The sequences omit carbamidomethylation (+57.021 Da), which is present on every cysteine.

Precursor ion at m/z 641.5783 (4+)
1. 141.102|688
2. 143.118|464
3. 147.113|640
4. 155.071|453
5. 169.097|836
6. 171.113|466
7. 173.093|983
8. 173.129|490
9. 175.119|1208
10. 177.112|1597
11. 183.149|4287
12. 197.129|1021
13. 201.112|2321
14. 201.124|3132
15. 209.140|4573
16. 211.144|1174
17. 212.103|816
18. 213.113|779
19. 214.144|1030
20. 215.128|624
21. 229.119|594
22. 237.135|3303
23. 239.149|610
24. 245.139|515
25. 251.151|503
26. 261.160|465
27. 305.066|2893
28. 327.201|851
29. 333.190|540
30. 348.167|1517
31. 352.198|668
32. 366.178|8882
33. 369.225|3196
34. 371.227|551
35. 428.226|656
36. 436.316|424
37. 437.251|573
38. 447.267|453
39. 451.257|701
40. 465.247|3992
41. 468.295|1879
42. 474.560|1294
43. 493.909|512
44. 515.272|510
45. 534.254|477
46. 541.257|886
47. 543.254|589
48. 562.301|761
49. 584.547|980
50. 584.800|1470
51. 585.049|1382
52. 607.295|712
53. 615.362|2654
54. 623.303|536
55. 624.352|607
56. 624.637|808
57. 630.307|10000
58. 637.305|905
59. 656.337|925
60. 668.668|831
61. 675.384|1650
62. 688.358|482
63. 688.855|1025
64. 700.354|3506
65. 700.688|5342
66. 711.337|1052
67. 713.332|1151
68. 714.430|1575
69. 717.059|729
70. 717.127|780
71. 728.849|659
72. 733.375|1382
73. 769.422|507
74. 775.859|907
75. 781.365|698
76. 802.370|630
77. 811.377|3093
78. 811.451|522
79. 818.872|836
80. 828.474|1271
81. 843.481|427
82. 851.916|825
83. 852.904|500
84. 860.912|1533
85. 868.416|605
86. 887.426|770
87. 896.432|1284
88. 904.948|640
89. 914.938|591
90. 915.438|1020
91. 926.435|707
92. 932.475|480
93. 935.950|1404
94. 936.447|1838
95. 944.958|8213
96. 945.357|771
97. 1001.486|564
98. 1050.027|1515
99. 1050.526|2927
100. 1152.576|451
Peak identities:
- 141.102: internal-PA-28
- 143.118: internal-AV-28
- 169.097: internal-PA
- 171.113: internal-AV
- 175.119: y1
- 183.149: internal-PI-28
- 197.129: internal-VP
- 201.124: a2
- 209.140: internal-HV-28
- 211.144: internal-PI
- 212.103: internal-NP
- 229.119: b2
- 237.135: internal-HV
- 251.151: internal-LH
- 348.167: b3-18
- 352.198: y3-17
- 366.178: b3
- 369.225: y3
- 437.251: a4
- 465.247: b4
- 468.295: y4
- 562.301: b5
- 584.547: y21^4+
- 584.800: y21^4+ iso1
- 585.049: y21^4+ iso2
- 615.362: y5
- 675.384: b6
- 713.332: b13^2+
- 714.430: y6
- 775.859: y13^2+
- 802.370: y14-18^2+
- 811.377: y14^2+
- 811.451: y7-17
- 818.872: b15^2+
- 828.474: y7
- 843.481: b8
- 860.912: y15^2+
- 868.416: b16^2+
- 887.426: y16-18^2+
- 896.432: y16^2+
- 935.950: y17-18^2+
- 936.447: y17-17^2+
- 944.958: y17^2+
- 1050.027: y19^2+
- 1050.526: y19^2+ iso1
Possible identities: {"DLHVPIPAVAEMNPNVNVFVPPR plus a calcium ion in place of two protons (+37.947 Da), site not determined": 0.90}
Protein match: Immunoglobulin heavy constant mu (Ighm, P01872)
Residues: 98-120
Protein's organism: Mus musculus
Observed mass: 2562.284 Da

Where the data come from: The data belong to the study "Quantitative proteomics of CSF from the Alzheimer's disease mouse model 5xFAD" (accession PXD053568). This sample is of Mus musculus origin. Sample details: material: cerebrospinal fluid. Enzymatic digestion was performed using trypsin. Peptides were fragmented with HCD and the spectra were recorded on Q Exactive HF.